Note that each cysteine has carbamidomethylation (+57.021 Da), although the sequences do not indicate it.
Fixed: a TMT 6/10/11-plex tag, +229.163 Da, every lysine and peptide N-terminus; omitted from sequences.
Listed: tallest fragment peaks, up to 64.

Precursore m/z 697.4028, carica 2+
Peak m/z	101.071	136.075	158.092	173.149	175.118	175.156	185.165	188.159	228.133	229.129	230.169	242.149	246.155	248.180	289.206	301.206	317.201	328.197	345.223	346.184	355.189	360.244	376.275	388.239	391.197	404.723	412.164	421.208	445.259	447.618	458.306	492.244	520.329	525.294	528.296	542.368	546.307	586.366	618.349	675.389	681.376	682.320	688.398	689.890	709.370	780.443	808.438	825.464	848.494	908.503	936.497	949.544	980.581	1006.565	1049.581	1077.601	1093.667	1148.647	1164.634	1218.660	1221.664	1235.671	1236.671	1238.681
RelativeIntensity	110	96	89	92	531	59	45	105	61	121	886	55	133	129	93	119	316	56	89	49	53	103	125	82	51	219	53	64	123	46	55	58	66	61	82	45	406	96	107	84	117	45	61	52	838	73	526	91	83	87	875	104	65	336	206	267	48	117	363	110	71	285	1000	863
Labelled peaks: 175.118 (y1 +R), 246.155 (y2 +A), 345.223 (y3 +V), 458.306 (y4 +I), 586.366 (y5 +Q), 848.494 (y7 +YV), 949.544 (y8 +T), 1006.565 (y9 +G), 1077.601 (y10 +A), 317.201 (b1 +S), 388.239 (b2 +A), 445.259 (b3 +G), 546.307 (b4 +T), 709.370 (b5 +Y), 808.438 (b6 +V), 936.497 (b7 +Q), 1049.581 (b8 +I), 1148.647 (b9 +V), 158.092 (y1-NH3), 229.129 (y2-NH3), 328.197 (y3-NH3), 528.296 (b4-H2O), 289.206 (a1), 360.244 (a2), 681.376 (a5), 780.443 (a6), 908.503 (a7), 688.398 (precursor-H2O^2), 228.133 (VQ internal), 242.149 (QI internal), 391.197 (YVQ internal), 421.208 (GTYV internal), 492.244 (TYVQ internal), 101.071 (Imm-Q), 136.075 (Imm-Y), 230.169 (tag ion)
Peptide candidates:
  SAGTYVQIVAR (secure)
Mods: only the fixed ones
Molecular formula: C59[13C]4H105N16[15N]O18
Calculated monoisotopic mass: 1392.7928 Da
Error: -1.3 ppm

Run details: The enzyme used for digestion was trypsin. Measurements were performed with Orbitrap Fusion Lumos as the instrument.